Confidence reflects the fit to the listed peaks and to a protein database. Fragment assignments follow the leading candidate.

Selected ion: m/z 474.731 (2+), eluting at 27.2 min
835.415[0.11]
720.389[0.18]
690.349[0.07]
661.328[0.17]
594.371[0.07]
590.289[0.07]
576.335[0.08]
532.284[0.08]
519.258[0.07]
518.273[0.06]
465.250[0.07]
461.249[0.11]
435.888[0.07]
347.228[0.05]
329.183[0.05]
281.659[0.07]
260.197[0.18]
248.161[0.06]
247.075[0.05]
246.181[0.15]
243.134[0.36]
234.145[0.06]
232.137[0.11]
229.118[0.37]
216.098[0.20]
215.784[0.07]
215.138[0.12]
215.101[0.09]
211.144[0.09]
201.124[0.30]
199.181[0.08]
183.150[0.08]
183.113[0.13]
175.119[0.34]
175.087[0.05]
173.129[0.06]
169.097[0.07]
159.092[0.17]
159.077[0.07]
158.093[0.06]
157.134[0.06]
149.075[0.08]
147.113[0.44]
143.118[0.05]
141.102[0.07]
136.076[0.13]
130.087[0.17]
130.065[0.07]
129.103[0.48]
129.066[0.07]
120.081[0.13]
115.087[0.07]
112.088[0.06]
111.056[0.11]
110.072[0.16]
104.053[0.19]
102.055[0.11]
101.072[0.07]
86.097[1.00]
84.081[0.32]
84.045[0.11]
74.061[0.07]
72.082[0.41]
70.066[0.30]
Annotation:
- imm(T), 74.061
- imm(R-NH3), 112.088
- y1-NH3, 158.093
- imm(W), 159.092
- y1, 175.119
- y2, 232.137
- y5, 519.258
- y6, 590.289
- y7, 661.328
ID: WTAATADGR
Confidence in the match: very likely
Bond coverage: 5 of 8 | Protein: Methionine aminopeptidase (Esi_0044_0017, D8LNA6) | Organism: Ectocarpus siliculosus | Measured neutral mass: 947.447 Da | Order not shown by the fragments: W1-T2, T5-D7
Probable second peptide in the scan: LDGSTGASLK (2+, m/z 474.75): y1 147.113, b2 229.118, y2 260.197, y3 347.228, y6 576.335, y8 720.389, y9 835.415

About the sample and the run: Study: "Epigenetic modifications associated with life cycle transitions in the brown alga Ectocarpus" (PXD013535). Organism of origin: Ectocarpus siliculosus. Experimental condition: strain: Ec32; material: histones from isolated nuclei; extract: acid-extracted histones, SDS-PAGE gel band, protease digest. The proteins had been digested by trypsin. Acquisition: HCD on Q Exactive HF-X.